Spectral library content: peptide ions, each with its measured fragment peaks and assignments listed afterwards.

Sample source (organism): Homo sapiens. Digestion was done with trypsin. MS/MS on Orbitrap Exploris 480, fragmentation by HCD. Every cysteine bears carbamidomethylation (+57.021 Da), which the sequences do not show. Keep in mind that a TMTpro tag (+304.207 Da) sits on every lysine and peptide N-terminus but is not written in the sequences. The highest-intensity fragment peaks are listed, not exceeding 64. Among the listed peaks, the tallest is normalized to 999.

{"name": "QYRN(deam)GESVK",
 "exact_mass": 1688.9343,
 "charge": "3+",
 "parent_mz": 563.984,
 "mz_values": [136.075,175.118,230.170,232.176,233.180,305.214,323.224,376.721,385.727,388.286,398.242,433.272,434.234,451.319,550.387,570.782,594.315,596.336,609.310,610.309,612.320,615.329,629.319,637.419,663.345,677.378,706.327,707.325,709.337,711.339,712.344,730.890,735.409,756.394,757.897,758.400,764.904,765.404,767.913,770.446,823.482,850.433,867.461,892.503,907.454,938.508,966.555,967.554,970.563,971.569,972.571,1211.630,1350.641,1351.644,1356.659,1362.682,1367.666,1369.664,1373.687,1375.688,1377.692,1379.702,1381.704,1401.680],
 "intensity_values": [91,98,303,72,146,372,107,114,730,91,341,222,999,603,138,71,58,101,70,119,120,81,60,251,78,69,154,247,223,120,206,104,82,108,88,106,389,757,654,173,988,64,281,63,63,123,222,269,176,185,291,78,67,81,74,61,294,362,320,215,165,356,139,61],
 "ann": ["imm(Y)","","","","","intact tag","","b(3) 2+","","","","b(1)","b(4) 2+","y(1)","y(2)","b(7) 2+","","b(2)","","","","","","y(3)","","","","","","","","","b(3)-NH3","","","","","","","","y(5)","b(4)-NH3","b(4)","","b(5)-NH3","y(6)","","","","","","","","","","","","","","","","","",""]}
Estimated confidence: 99%

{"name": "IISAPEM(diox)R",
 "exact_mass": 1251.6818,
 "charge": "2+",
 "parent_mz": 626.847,
 "mz_values": [110.071,112.087,115.086,116.070,120.080,136.075,143.082,155.081,158.092,171.076,175.118,206.059,227.102,230.170,233.180,268.128,280.672,285.119,304.161,305.214,321.122,323.224,338.149,339.202,365.707,390.133,390.303,407.159,414.232,418.298,451.319,452.711,463.282,475.320,531.383,535.305,547.216,548.373,564.243,601.340,618.254,618.413,634.370,635.283,661.458,671.444,689.453,722.313,730.404,732.422,751.462,835.395,883.474,884.474,915.541,981.525,1023.527,1074.531,1079.540,1091.552,1095.566,1096.567,1098.570,1124.566],
 "intensity_values": [149,69,58,73,121,99,52,87,121,207,498,53,81,230,90,114,54,79,77,305,102,205,333,51,95,87,143,56,60,311,208,58,149,85,109,84,335,83,164,64,63,158,151,68,48,78,167,176,503,81,48,285,48,72,70,100,102,91,114,667,436,999,712,76],
 "ann": ["","imm(R-NH3)","","","","","","","y(1)-NH3","","y(1)","","","","","","","","","intact tag","y(2)-NH3","","y(2)","","","int PEM(diox)","a(1)","","","b(1)","","","","","b(2)","","y(4)-NH3","","y(4)","","y(5)-NH3","b(3)","","y(5)","a(4)","b(4)-H2O","b(4)","y(6)","","","","y(7)","","","b(6)","","","","","","","","",""]}
Estimated confidence: 90%

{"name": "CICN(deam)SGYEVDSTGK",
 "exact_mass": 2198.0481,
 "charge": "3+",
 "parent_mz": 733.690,
 "mz_values": [110.071,116.070,120.081,136.075,143.081,155.081,171.076,175.119,183.113,193.097,221.092,230.170,233.180,293.113,305.214,323.224,339.710,350.134,369.683,390.303,402.106,418.298,434.256,451.319,465.244,490.218,491.277,508.340,517.366,550.333,563.318,578.328,586.389,604.361,604.398,609.388,619.336,620.336,630.342,631.346,648.351,660.399,669.367,676.402,696.420,705.448,710.363,715.430,716.337,721.351,738.359,755.385,793.437,811.447,853.386,910.517,940.417,947.473,949.479,979.425,997.438,1132.507,1160.502,1289.543],
 "intensity_values": [59,61,101,999,59,58,146,234,127,200,107,247,75,122,286,261,73,61,60,99,63,319,104,268,256,76,98,778,200,81,63,475,71,106,252,313,63,130,77,80,73,115,246,164,270,316,81,301,58,89,395,96,76,390,222,167,303,60,64,74,639,92,154,209],
 "ann": ["","","","imm(Y)","","","","","","int GY-CO","int GY","","","int YE","intact tag","","y(4)-H2O 2+","int GYE","","","","","","y(1)","b(1)","","","y(2)","","a(2)","","b(2)","","","","y(3)","","","","","","","","","y(4)","","a(3)","","","","b(3)","","y(5)-H2O","y(5)","b(4)","y(6)","b(5)","","","b(6)-H2O","b(6)","a(7)","b(7)","b(8)"]}
Estimated confidence: 99%

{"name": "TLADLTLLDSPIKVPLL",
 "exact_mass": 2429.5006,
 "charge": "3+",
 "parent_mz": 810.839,
 "mz_values": [120.081,136.076,159.091,169.133,183.149,197.128,211.144,215.138,227.102,230.170,243.134,245.186,277.224,305.214,312.155,322.226,323.224,342.238,388.287,404.729,406.261,411.755,418.298,451.268,451.319,460.274,461.772,519.345,526.293,532.377,542.376,574.386,590.383,620.367,643.445,693.900,695.368,704.406,705.409,714.519,730.475,742.513,751.464,767.435,808.451,818.492,822.503,823.977,829.547,845.503,873.608,900.530,901.529,919.540,921.530,922.532,944.572,958.586,1014.615,1032.623,1057.652,1083.745,1145.708,1347.768],
 "intensity_values": [263,139,150,74,562,159,424,80,96,119,108,79,73,244,117,171,540,317,280,82,101,75,96,426,167,270,129,172,117,109,93,110,282,100,337,86,120,90,999,85,102,495,76,122,249,495,152,84,114,203,86,72,750,488,93,103,270,71,152,250,87,204,156,73],
 "ann": ["","","","","","","","","","","","y(2)","","intact tag","","","","y(3)","","","b(1)","","","","","","","b(2)","","","y(7) 2+","","b(3)","","int PIK","","","","b(4)","","int SPIK","int PIKV","","","","b(5)","","","","","y(5)","","b(6)-H2O","b(6)","","","","","b(7)-H2O","b(7)","","y(7)","b(8)","b(10)"]}
Estimated confidence: 99%

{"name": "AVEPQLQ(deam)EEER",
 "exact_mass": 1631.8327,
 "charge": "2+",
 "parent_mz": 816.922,
 "mz_values": [114.388,115.086,158.092,163.970,164.193,171.076,175.119,226.118,230.170,232.176,304.161,305.214,339.202,348.256,376.251,415.240,433.203,434.255,447.324,451.320,468.244,475.319,522.356,562.245,562.314,576.367,593.393,597.287,604.361,691.287,725.377,726.328,779.494,804.371,829.472,854.417,855.371,941.448,942.554,1012.450,1029.482,1040.520,1071.597,1111.554,1140.515,1158.525,1200.636,1257.594,1328.625,1329.669,1385.656,1400.653,1401.662,1403.669,1454.677,1455.670,1457.686,1460.689,1471.701,1472.700,1475.707,1477.717,1500.691,1503.705],
 "intensity_values": [49,50,53,42,39,39,357,145,171,55,274,132,45,92,312,55,137,40,42,70,70,236,60,218,42,60,79,44,559,48,43,48,55,58,179,56,42,64,64,89,999,61,109,52,41,170,60,250,117,45,42,39,44,118,72,98,104,117,631,788,985,845,54,64],
 "ann": ["","","y(1)-NH3","","","","y(1)","int PQ","","","y(2)","intact tag","int PQL","a(1)","b(1)","","y(3)","","a(2)","","int EPQL","b(2)","","y(4)","","a(3)","","int PQLQ(deam)E","b(3)","y(5)","","int PQLQ(deam)EE","","y(6)","b(5)","","","","b(6)","y(8)-NH3","y(8)","","b(7)","","y(9)-H2O","y(9)","b(8)","y(10)","","","","","","","","","","","","","","","",""]}
Estimated confidence: 99%